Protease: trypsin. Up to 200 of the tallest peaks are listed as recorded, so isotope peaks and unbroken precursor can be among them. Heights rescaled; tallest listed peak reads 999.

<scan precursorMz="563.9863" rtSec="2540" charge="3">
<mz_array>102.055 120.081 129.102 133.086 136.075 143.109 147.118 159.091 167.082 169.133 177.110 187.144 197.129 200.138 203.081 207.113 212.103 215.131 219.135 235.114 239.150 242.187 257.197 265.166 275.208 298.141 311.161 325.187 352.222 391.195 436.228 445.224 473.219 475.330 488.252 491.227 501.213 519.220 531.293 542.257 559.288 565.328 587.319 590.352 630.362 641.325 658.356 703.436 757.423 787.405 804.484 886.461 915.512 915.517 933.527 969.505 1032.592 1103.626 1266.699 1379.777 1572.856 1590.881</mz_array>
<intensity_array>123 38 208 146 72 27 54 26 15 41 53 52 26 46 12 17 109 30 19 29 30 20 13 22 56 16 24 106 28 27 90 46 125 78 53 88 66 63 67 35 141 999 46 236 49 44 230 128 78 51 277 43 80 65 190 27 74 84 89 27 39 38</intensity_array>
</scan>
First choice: VPNLYAVETIDSLKK
Confidence: 99%
Theoretical neutral mass: 1688.9349 Da
Precursor error: +1.3 ppm
Intensity explained: 53%
Bonds covered: 11 of 14
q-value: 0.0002
Measured neutral mass: 1688.937 Da
Assignments: Imm-E 102.06, y1-18 129.10, Imm-Y 136.08, a2 169.13, b2 197.13, int PN 212.10, int LK 242.19, y2-18 257.20, y2 275.21, int PNL 325.19, y6^2 352.22, int NLY 391.20, int PNLY 488.25, int PNLYA 559.29, b5 587.32, y5 590.35, a6 630.36, b6-17 641.33, b6 658.36, y6 703.44, b7 757.42, y7 804.48, b8 886.46, y8-18 915.52, y8 933.53, b9-18 969.51, y9 1032.59, y10 1103.63, y11 1266.70, y12 1379.78, y14-18 1572.86, y14 1590.88